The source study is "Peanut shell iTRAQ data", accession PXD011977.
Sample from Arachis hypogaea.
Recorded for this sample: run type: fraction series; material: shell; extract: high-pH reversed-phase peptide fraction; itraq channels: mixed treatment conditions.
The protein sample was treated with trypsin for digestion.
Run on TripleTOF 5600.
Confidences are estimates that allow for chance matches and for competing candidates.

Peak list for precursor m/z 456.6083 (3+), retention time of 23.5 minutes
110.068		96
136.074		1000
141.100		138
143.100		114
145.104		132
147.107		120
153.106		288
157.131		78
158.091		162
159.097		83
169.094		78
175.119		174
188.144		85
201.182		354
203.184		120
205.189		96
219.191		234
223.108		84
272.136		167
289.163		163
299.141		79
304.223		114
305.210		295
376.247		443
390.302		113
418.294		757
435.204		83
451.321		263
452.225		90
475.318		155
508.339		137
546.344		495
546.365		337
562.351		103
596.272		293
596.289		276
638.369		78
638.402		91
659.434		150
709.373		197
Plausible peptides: {"[+304.2054]-IQIIGSYGGR": 0.99}
Chemical formula: C54[13C]7H102N17[15N]O17; Precursor error: +11.3 ppm; Matched intensity: 44%; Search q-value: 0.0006; Measured neutral mass: 1366.803 Da; Order not fixed by the main ion series: G5-S6
Interpreted peaks:
110.068		96 "unassigned"
136.074		1000 "Y immonium"
141.100		138 "unassigned"
143.100		114 "unassigned"
145.104		132 "unassigned"
147.107		120 "unassigned"
153.106		288 "unassigned"
157.131		78 "unassigned"
158.091		162 "y1-NH3"
159.097		83 "unassigned"
169.094		78 "unassigned"
175.119		174 "y1"
188.144		85 "unassigned"
201.182		354 "unassigned"
203.184		120 "unassigned"
205.189		96 "unassigned"
219.191		234 "unassigned"
223.108		84 "unassigned"
272.136		167 "y3-NH3"
289.163		163 "y3"
299.141		79 "unassigned"
304.223		114 "unassigned"
305.210		295 "unassigned"
376.247		443 "unassigned"
390.302		113 "a1"
418.294		757 "b1"
435.204		83 "y4-NH3"
451.321		263 "unassigned"
452.225		90 "y4"
475.318		155 "unassigned"
508.339		137 "unassigned"
546.344		495 "unassigned"
546.365		337 "b2"
562.351		103 "unassigned"
596.272		293 "y6"
596.289		276 "unassigned"
638.369		78 "unassigned"
638.402		91 "unassigned"
659.434		150 "b3"
709.373		197 "y7"